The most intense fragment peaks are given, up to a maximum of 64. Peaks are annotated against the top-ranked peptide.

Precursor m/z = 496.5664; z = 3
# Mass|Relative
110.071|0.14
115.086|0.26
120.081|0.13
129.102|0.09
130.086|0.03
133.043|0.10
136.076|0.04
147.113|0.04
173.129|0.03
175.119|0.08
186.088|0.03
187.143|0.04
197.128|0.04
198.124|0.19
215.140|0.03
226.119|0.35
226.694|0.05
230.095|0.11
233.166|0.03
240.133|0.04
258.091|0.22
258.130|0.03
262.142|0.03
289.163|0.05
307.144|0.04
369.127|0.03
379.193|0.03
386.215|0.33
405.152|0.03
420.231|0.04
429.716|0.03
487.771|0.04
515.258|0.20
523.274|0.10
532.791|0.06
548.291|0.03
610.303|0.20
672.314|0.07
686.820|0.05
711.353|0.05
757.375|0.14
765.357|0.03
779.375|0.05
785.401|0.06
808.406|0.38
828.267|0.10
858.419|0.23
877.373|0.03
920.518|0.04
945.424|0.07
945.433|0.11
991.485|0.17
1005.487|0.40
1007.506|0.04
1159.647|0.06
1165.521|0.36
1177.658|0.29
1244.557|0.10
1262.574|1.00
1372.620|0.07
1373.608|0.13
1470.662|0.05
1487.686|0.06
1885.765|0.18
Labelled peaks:
110.07 → immonium H
120.08 → immonium F
133.04 → immonium C(cam)
175.12 → y1
198.12 → a2
226.12 → b2
230.10 → internal PC(cam)-CO
258.09 → internal PC(cam)
262.14 → y4^2
289.16 → y2
379.19 → y6^2
386.22 → y3
429.72 → y7^2
523.27 → y4
610.30 → y5
686.82 → y11-H2O^2
757.38 → y6
858.42 → y7
1005.49 → y8
1165.52 → y9
1244.56 → y10-H2O
1262.57 → y10
1372.62 → y11-H2O
1373.61 → y11-NH3
1487.69 → prec
Likeliest peptide: PQPC(cam)FTFSHPNR
How sure: 99%
Chemical formula: C66H94N20O18S; Error: -0.1 ppm; Bonds covered: 10 of 11; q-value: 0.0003; Protein match: Protein arginine N-methyltransferase 5 (PRMT5, O14744); Taxon: Homo sapiens; Neutral mass: 1486.677 Da; Peptide ends: one end was not made by the enzyme

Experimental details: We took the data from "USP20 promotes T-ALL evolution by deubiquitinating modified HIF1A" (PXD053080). Taxonomy: Homo sapiens. Enzyme used for proteolysis: trypsin. Analysis was carried out on Orbitrap Exploris 480. Processing: isotope clusters collapsed and converted to charge 1; other peaks left as measured.